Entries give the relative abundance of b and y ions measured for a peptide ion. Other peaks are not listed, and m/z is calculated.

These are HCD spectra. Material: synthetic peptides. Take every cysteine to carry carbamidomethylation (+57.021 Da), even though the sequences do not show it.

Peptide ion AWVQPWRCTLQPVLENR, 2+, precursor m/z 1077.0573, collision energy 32
175.119 <66> <y_1>
258.124 <100> <b_2>
289.162 <98> <y_2>
357.192 <33> <b_3>
485.251 <10> <b_4>
531.289 <15> <y_4>
693.370 <7> <y_11^2+>
727.410 <49> <y_6>
834.936 <16> <y_13^2+>
855.468 <18> <y_7>
924.484 <10> <b_7>
968.552 <10> <y_8>
1185.562 <7> <b_9>
1229.631 <27> <y_10>
1298.646 <18> <b_10>
1426.705 <54> <b_11>
1622.826 <7> <b_13>
1735.910 <9> <b_14>
1864.953 <23> <b_15>
1978.996 <10> <b_16>

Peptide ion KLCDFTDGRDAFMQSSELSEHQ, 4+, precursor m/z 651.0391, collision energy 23
147.076 <33> <y_1>
250.609 <2> <y_4^2+>
284.135 <10> <y_2>
307.151 <7> <y_5^2+>
413.178 <9> <y_3>
415.188 <8> <y_7^2+>
440.697 <3> <b_7^2+>
458.704 <6> <y_8^2+>
500.210 <54> <y_4>
517.244 <2> <b_4>
519.899 <5> <b_13^3+>
522.733 <3> <y_9^2+>
562.585 <10> <b_14^3+>
591.596 <13> <b_15^3+>
613.294 <49> <y_5>
640.290 <12> <b_11^2+>
664.312 <4> <b_5>
713.825 <100> <b_12^2+>
742.337 <27> <y_6>
765.360 <4> <b_6>
779.345 <76> <b_13^2+>
819.027 <7> <b_21^3+>
829.369 <23> <y_7>
843.374 <45> <b_14^2+>
880.387 <8> <b_7>
886.890 <21> <b_15^2+>
916.401 <27> <y_8>
994.927 <23> <b_17^2+>
1044.459 <3> <y_9>

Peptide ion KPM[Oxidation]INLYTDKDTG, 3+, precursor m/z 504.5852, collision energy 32
177.087 <4> <y_2>
226.155 <16> <b_2>
300.662 <13> <b_5^2+>
318.645 <9> <y_6^2+>
357.204 <6> <b_6^2+>
373.190 <10> <b_3>
400.177 <5> <y_7^2+>
420.209 <27> <y_4>
486.274 <17> <b_4>
489.260 <4> <b_8^2+>
535.236 <33> <y_5>
600.317 <86> <b_5>
636.284 <100> <y_6>
668.334 <4> <b_11^2+>
713.401 <98> <b_6>
799.347 <18> <y_7>
876.465 <6> <b_7>
912.431 <1> <y_8>

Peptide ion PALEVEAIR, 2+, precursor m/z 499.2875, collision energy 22
169.097 <69> <b_2>
175.119 <6> <y_1>
282.181 <29> <b_3>
288.203 <3> <y_2>
359.240 <9> <y_3>
411.224 <32> <b_4>
415.243 <5> <y_7^2+>
488.283 <30> <y_4>
510.292 <13> <b_5>
587.351 <48> <y_5>
639.335 <4> <b_6>
710.372 <4> <b_7>
716.394 <54> <y_6>
823.456 <3> <b_8>
829.478 <100> <y_7>
900.515 <39> <y_8>